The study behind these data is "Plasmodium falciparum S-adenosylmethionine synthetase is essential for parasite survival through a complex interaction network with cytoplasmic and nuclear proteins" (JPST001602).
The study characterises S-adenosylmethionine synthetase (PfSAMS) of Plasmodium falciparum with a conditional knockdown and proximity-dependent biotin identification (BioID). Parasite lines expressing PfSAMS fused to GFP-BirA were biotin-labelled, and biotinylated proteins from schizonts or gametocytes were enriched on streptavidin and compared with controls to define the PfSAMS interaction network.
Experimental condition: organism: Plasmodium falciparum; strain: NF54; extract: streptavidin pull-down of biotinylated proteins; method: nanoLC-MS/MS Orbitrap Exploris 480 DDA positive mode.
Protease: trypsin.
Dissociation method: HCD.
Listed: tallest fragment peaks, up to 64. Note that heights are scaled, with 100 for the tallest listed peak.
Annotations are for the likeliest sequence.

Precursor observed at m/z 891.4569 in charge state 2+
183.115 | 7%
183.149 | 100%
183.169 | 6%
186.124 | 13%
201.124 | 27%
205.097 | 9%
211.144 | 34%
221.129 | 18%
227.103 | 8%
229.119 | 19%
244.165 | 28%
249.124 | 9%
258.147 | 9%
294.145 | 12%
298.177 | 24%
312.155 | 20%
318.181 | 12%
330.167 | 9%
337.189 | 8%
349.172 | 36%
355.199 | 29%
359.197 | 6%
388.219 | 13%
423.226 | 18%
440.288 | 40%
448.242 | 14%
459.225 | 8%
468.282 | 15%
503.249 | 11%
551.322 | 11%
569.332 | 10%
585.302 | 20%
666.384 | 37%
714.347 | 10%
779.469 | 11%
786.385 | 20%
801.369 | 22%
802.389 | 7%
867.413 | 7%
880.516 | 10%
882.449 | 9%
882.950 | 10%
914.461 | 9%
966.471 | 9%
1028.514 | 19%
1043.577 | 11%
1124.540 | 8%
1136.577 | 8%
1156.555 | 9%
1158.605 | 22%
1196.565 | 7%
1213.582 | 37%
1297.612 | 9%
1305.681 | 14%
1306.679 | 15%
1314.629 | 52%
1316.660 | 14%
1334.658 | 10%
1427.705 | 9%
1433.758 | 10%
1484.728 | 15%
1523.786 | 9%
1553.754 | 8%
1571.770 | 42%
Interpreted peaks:
m/z 201.12: a2
m/z 229.12: b2
m/z 244.17: y2
m/z 312.16: b3-H2O
m/z 330.17: b3
m/z 423.23: int(PEPV)
m/z 440.29: y4
m/z 459.23: b4-H2O
m/z 551.32: y5-H2O
m/z 569.33: y5
m/z 666.38: y6
m/z 779.47: y7
m/z 880.52: y8
m/z 882.45: parent-H2O++
m/z 882.95: parent-NH3++
m/z 1043.58: y9
m/z 1158.61: y10
m/z 1213.58: b10
m/z 1305.68: y11
m/z 1306.68: y11 M+1
Sequences that fit:
1) EVTFFDYTLPEPVPK - almost certain
Modifications: none; Monoisotopic mass: 1780.8924 Da; Mass error: +3.9 ppm; Matched intensity: 34%; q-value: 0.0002
Another precursor seems to contribute: FGIVEGLMTTVHASTANQLVVDGPSK, 3+, precursor 891.13. Ions: b2 205.10, b3 318.18, y4 388.22, y5 503.25, y15 1523.79